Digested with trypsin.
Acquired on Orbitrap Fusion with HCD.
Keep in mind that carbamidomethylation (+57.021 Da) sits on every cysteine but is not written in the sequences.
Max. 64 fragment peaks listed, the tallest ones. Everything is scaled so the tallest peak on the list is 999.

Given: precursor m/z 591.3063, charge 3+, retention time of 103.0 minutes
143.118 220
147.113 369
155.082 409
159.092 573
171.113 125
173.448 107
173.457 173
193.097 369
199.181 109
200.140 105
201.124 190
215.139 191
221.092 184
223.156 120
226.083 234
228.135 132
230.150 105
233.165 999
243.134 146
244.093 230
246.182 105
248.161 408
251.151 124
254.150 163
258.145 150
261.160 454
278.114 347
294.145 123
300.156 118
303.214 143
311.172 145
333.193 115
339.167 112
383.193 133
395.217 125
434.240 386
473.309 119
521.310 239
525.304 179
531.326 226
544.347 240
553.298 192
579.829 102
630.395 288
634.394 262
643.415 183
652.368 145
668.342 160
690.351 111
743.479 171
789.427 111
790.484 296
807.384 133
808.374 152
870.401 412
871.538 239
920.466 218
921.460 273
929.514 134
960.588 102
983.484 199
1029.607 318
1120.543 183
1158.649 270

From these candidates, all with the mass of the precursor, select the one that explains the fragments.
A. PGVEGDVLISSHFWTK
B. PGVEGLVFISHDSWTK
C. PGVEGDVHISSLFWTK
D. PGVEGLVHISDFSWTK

Candidate D. The matched b and y ions number 6 for A, 9 for B, 6 for C and 14 for D.

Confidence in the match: 99%
Fragment annotation: 159.09 [Imm-W]; 870.40 [y7]; 155.08 [b2]; 248.16 [y2]; 434.24 [y3]; 147.11 [y1]; 983.48 [y8]; 553.30 [b6]; 1120.54 [y9]; 525.30 [a6]; 254.15 [b3]; 668.34 [y5]; 652.37 [b7]; 383.19 [b4]; 395.22 [b8++]; 300.16 [int EGL]; 789.43 [b8]; 230.15 [y2-H2O]